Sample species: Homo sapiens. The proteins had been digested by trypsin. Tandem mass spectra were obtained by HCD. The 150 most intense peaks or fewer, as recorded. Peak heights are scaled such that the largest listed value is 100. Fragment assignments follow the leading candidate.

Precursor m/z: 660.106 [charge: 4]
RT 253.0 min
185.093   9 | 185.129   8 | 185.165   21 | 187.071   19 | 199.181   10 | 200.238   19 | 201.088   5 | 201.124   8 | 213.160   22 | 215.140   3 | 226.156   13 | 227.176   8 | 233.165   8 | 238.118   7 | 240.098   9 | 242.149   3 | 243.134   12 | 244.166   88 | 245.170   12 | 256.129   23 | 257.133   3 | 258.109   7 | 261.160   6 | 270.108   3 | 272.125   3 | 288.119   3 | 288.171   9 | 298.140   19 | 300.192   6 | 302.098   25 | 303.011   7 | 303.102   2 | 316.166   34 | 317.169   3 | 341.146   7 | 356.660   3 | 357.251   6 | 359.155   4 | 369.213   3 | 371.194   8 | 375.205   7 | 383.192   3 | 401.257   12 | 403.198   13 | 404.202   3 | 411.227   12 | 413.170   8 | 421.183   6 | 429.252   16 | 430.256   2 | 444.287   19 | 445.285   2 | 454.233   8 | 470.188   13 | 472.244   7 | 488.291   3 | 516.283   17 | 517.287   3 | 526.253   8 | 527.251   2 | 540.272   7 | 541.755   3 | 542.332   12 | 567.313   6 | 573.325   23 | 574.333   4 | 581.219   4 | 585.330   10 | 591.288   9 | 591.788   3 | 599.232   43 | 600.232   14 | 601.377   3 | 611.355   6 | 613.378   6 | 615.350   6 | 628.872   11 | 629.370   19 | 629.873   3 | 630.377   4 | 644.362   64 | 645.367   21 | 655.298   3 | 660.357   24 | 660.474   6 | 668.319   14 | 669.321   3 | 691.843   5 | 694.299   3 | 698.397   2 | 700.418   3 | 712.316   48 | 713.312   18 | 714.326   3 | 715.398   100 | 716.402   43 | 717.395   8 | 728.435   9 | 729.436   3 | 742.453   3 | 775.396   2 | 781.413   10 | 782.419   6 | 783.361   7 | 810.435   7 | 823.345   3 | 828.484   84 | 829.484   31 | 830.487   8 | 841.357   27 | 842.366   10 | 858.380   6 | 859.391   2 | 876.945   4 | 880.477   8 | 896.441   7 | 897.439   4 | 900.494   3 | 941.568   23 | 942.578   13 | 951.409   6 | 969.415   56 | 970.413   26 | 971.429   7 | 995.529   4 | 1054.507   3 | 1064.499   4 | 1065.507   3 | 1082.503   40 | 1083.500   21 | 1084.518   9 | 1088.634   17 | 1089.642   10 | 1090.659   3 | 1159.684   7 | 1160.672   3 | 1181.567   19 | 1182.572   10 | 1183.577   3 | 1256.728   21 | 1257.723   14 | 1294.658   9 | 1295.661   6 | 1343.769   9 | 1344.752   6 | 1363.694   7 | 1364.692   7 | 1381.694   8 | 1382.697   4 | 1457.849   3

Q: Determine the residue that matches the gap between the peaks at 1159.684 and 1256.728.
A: Spacing 97.044 -> proline (P), residue mass 97.053.

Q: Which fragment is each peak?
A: 244.166 y2+ | 357.251 y3+ | 444.287 y4+ | 573.325 y5+ | 644.362 y6+ | 715.398 y7+ | 828.484 y8+ | 941.568 y9+ | 1088.634 y10+ | 1159.684 y11+ | 1256.728 y12+ | 628.872 y12++ | 1343.769 y13+ | 187.071 b2+ | 302.098 b3+ | 470.188 b5+ | 599.232 b6+ | 712.316 b7+ | 841.357 b8+ | 969.415 b9+ | 1082.503 b10+ | 1181.567 b11+ | 1294.658 b12+ | 1381.694 b13+ | 226.156 y2-H2O+ | 581.219 b6-H2O+ | 694.299 b7-H2O+ | 823.345 b8-H2O+ | 951.409 b9-H2O+ | 1064.499 b10-H2O+ | 1363.694 b13-H2O+ | 1054.507 a10+ | 185.093 SP internal | 185.129 LA internal | 185.165 IV-CO internal | 199.181 IL-CO internal | 201.088 AE internal | 201.124 LS internal | 213.160 IV internal | 215.140 EL-CO internal | 227.176 IL internal | 233.165 FI-CO internal | 238.118 SPA-H2O internal | 240.098 EQ-H2O internal | 242.149 QI internal | 243.134 EL internal | 256.129 SPA internal | 258.109 EQ internal | 261.160 FI internal | 270.108 AES-H2O internal | 272.125 AAE internal | 288.119 AES internal | 298.140 PAE internal | 300.192 VLS internal | 316.166 PAF internal | 359.155 AAES internal | 369.213 LSPA internal | 371.194 LEQ internal | 403.198 SPAF internal | 411.227 PAEL internal | 413.170 DPAE internal | 429.252 PAFI internal | 445.285 AFIL internal | 542.332 PAFIL internal | 245.170 y2+ M+1 | 257.133 SPA internal M+1 | 303.102 b3+ M+1 | 317.169 PAF internal M+1 | 404.202 SPAF internal M+1 | 430.256 PAFI internal M+1 | 574.333 y5+ M+1 | 600.232 b6+ M+1 | 645.367 y6+ M+1 | 713.312 b7+ M+1 | 716.402 y7+ M+1 | 829.484 y8+ M+1 | 830.487 y8+ M+2 | 842.366 b8+ M+1 | 942.578 y9+ M+1 | 970.413 b9+ M+1 | 1065.507 b10-H2O+ M+1 | 1083.500 b10+ M+1 | 1089.642 y10+ M+1 | 1182.572 b11+ M+1 | 1183.577 b11+ M+2 | 1257.723 y12+ M+1 | 1295.661 b12+ M+1 | 1364.692 b13-H2O+ M+1 | 1382.697 b13+ M+1

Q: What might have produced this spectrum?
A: N(deam)ADPAELEQIVLSPAFILAAESLPK (very strong)

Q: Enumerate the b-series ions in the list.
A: b2, b3, b5, b6, b7, b8, b9, b10, b11, b12 and b13.

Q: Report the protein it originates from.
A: Collagen alpha-3(VI) chain (COL6A3, P12111), residues 977 to 1001.

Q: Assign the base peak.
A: m/z 715.398 is y7+: the last 7 residues (AAESLPK), charge 1+.

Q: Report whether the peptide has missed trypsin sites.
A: The peptide contains none.